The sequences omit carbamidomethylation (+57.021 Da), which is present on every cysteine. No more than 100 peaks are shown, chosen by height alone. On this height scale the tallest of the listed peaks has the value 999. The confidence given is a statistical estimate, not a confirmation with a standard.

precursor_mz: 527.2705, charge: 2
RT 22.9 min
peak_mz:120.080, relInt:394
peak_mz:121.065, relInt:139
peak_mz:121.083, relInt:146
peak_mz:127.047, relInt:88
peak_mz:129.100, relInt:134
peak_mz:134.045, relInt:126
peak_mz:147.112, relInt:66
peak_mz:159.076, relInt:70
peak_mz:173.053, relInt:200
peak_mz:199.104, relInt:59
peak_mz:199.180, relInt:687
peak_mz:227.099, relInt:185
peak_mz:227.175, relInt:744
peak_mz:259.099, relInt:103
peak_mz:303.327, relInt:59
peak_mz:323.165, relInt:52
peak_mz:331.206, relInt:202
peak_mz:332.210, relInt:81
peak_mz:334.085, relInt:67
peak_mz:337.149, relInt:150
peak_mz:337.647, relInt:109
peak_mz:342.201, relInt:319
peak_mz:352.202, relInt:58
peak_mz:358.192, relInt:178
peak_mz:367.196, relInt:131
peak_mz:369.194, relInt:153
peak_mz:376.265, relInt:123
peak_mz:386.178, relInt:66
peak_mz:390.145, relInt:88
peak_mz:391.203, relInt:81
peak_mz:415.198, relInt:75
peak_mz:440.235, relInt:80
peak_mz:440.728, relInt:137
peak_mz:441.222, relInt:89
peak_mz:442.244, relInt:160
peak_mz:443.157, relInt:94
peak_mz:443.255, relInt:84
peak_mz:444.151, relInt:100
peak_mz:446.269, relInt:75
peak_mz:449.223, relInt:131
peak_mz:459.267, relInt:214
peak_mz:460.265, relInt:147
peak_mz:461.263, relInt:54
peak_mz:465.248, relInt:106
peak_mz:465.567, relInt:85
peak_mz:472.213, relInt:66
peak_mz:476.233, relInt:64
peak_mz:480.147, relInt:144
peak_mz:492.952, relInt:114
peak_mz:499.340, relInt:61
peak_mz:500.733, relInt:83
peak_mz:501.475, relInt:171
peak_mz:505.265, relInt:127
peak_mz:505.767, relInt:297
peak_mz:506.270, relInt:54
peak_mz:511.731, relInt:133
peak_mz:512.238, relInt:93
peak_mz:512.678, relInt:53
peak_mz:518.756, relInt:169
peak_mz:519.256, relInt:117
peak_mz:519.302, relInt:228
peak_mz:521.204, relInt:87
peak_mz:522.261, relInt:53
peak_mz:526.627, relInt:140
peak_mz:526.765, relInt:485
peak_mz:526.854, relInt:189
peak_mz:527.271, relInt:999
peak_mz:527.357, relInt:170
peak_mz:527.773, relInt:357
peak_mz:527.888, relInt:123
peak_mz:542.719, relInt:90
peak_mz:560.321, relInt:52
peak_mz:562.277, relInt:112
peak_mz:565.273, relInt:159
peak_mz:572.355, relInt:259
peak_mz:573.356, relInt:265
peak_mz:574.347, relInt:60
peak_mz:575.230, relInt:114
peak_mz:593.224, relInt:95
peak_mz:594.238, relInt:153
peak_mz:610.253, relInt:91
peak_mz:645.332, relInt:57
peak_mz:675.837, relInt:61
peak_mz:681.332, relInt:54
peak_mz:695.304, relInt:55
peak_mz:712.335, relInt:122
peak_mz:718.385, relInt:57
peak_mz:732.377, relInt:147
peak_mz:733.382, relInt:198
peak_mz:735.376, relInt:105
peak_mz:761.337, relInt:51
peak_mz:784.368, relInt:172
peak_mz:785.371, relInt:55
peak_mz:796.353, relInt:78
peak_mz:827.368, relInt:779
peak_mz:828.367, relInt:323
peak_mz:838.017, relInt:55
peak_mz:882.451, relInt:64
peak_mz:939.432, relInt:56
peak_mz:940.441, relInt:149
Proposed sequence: LLDFCK(carb)SK (fairly high, 85%)
Modifications: carbamylation on K6; Formula: C46H76N12O14S; Calculated monoisotopic mass: 1052.5325 Da; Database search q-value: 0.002
Peak labels: 120.080: imm(F) | 129.100: y1-H2O | 147.112: y1 | 199.180: a2 | 227.175: b2 | 342.201: b3 | 518.756: precursor-NH3++ | 519.256: precursor-NH3++ isotope | 527.271: precursor++ | 527.773: precursor++ isotope | 565.273: y4 | 695.304: y5-NH3 | 712.335: y5 | 827.368: y6 | 828.367: y6 isotope | 940.441: y7

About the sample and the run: Sampled organism(s): Homo sapiens. Cleaved with trypsin. The mass spectrometer used for acquisition was 6550 iFunnel Q-TOF LC/MS.